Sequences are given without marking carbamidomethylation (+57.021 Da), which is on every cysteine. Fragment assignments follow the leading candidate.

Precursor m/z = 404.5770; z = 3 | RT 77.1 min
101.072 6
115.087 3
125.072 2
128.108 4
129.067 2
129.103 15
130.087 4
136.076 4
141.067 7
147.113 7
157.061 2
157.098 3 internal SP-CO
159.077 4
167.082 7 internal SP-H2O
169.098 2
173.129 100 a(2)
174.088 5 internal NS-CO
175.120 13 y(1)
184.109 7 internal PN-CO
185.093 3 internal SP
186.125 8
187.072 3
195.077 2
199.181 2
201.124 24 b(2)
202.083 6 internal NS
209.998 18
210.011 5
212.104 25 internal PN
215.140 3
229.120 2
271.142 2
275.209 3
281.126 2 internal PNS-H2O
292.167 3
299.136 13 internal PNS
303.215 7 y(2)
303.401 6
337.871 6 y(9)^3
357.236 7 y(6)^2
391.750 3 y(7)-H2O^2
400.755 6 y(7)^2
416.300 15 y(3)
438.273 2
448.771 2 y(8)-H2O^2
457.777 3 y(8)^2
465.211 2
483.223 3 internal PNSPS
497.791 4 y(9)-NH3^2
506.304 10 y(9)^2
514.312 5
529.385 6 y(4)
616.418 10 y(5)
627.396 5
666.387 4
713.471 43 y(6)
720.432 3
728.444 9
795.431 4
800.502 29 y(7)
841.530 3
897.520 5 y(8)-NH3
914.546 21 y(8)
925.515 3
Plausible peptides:
  SLPNSPSLLKR (confidence 0.99)
PTMs: none | Elemental formula: C53H94N16O16 | Calculated monoisotopic mass: 1210.7034 Da | Precursor mass error: +4.8 ppm | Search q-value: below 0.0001 | Observed mass: 1210.709 Da | Residues the ladder does not order: S1-L2

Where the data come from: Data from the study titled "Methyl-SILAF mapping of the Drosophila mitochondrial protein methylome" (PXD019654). Source organism: Drosophila melanogaster. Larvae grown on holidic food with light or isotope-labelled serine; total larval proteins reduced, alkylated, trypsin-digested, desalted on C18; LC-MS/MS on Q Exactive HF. The digesting enzyme was trypsin. Method used for fragmentation: HCD.